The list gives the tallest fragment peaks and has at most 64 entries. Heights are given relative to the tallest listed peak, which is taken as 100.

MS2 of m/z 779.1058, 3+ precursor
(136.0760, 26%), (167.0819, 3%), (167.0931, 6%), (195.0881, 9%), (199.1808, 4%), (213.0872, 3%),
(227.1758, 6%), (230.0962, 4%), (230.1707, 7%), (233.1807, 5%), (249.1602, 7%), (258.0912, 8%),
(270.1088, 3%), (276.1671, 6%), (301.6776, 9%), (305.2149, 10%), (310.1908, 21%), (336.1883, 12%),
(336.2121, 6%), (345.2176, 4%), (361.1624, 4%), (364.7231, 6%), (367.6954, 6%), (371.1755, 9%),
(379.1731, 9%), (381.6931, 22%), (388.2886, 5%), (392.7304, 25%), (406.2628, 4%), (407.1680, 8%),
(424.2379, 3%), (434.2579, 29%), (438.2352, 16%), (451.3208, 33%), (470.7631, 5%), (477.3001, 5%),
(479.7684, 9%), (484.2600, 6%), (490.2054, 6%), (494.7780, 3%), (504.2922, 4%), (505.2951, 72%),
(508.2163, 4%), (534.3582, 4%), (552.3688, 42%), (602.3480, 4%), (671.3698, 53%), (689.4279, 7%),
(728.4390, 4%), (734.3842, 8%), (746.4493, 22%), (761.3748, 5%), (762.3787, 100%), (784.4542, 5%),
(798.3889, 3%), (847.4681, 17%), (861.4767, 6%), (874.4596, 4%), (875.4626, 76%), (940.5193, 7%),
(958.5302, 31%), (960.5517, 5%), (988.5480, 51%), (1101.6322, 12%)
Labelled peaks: 451.3208 y1 +K(tmtpro), 552.3688 y2 +T, 689.4279 y3 +H, 345.2176 y3 2+, 746.4493 y4 +G, 861.4767 y5 +D, 958.5302 y6 +P, 479.7684 y6 2+, 434.2579 b1 +(tmtpro)-E, 505.2951 b2 +A, 602.3480 b3 +P, 762.3787 b4 +C(cam), 875.4626 b5 +I, 988.5480 b6 +L, 1101.6322 b7 +I, 534.3582 y2-H2O, 336.2121 y3-H2O 2+, 728.4390 y4-H2O, 364.7231 y4-H2O 2+, 940.5193 y6-H2O, 470.7631 y6-H2O 2+, 406.2628 a1, 477.3001 a2, 734.3842 a4, 847.4681 a5, 960.5517 a6, 167.0931 int. GH-CO, 195.0881 int. GH, 199.1808 int. IL-CO, 213.0872 int. PD, 227.1758 int. IL, 230.0962 int. PC(cam)-CO, 258.0912 int. PC(cam), 270.1088 int. PDG, 371.1755 int. PC(cam)I, 407.1680 int. PDGH, 484.2600 int. PC(cam)IL, 508.2163 int. PDGHT, 136.0760 immonium Y, 305.2149 cleaved tag
Matches: {"(tmtpro)-EAPC(cam)ILIYIPDGHTK(tmtpro)": "confident, 99%"}
PTMs: a TMTpro tag on the N-terminus, carbamidomethylation on C4 and a TMTpro tag on K15
Elemental formula: C94[13C]14H173N21[15N]4O29S
Explained intensity: 74%
Bond coverage: 13 of 14
Precursor neutral mass: 2334.296 Da
Order not fixed by the main ion series: Y8-I9

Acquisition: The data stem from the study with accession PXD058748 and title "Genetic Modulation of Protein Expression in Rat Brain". Taxonomy: Rattus norvegicus. Recorded for this sample: material: whole brain. Digest: trypsin. The peptide ions were fragmented by HCD; the mass spectrometer was Orbitrap Fusion.